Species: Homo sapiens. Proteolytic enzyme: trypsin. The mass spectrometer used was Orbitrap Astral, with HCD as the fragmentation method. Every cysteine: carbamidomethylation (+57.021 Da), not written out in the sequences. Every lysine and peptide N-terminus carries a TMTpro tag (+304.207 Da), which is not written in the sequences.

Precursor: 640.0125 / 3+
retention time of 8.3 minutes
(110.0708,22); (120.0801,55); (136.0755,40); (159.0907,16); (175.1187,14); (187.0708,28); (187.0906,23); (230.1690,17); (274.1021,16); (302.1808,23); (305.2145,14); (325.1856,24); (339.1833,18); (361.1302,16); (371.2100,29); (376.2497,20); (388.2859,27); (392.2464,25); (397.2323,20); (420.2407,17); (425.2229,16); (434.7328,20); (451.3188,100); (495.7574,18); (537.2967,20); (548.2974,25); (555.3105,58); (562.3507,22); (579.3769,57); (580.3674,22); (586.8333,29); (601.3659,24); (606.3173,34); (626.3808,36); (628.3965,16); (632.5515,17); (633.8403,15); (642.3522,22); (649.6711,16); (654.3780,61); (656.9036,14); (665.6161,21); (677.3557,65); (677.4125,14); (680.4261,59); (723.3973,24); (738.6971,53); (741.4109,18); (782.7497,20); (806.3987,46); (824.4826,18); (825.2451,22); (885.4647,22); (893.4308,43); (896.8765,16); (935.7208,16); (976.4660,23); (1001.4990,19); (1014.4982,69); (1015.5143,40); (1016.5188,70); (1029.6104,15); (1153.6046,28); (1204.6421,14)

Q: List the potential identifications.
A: DWAESTLMTQK
Assignment confidence: very high

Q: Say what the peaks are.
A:
- 159.0907: immonium W
- 305.2145: intact tag
- 392.2464: a1
- 397.2323: y4-H2O(2+)
- 420.2407: b1
- 451.3188: y1
- 562.3507: y2-NH3
- 579.3769: y2
- 606.3173: b2
- 677.3557: b3
- 680.4261: y3
- 806.3987: b4
- 893.4308: b5
- 976.4660: b6-H2O

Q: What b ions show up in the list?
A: b1, b2, b3, b4 and b5.

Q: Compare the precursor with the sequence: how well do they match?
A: The calculated m/z equals 640.0127; accordingly, the error equals -0.3 ppm.

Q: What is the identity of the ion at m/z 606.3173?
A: m/z 606.3173 is b2: the first 2 residues (DW), charge 1+.

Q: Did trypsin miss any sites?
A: It has none.